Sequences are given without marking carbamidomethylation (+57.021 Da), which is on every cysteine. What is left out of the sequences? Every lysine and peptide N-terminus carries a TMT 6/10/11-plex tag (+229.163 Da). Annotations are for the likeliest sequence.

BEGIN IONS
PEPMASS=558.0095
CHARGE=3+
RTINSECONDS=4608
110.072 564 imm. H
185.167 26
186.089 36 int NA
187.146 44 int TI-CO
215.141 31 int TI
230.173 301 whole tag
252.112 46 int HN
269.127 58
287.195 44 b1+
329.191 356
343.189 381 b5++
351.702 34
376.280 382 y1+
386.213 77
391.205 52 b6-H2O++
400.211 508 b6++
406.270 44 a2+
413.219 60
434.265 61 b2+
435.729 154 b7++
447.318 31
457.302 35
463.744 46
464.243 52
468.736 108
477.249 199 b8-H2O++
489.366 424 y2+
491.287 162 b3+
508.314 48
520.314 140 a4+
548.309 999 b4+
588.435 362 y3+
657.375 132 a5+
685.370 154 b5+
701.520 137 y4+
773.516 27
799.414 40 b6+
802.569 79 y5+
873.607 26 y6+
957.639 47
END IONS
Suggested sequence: GFGGHNATIVLK, 99%
Mods: only the fixed ones; Elemental formula: C71[13C]8H128N18[15N]2O19; Precursor mass error: +11.5 ppm; Intensity explained: 85%; Bond coverage: 11 of 11; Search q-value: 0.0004; Organism: Desulfitobacterium hafniense; Neutral mass: 1671.007 Da; Specificity: one end was not made by the enzyme; Stretches of unproven order: none

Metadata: The sample comes from Desulfitobacterium hafniense DCB-2. Sample details: strain: DCB-2; material: cells; extract: OFF-Gel peptide fraction; fraction: 12. The protease used was trypsin. Fragmentation by HCD; spectra measured on Orbitrap Fusion Lumos.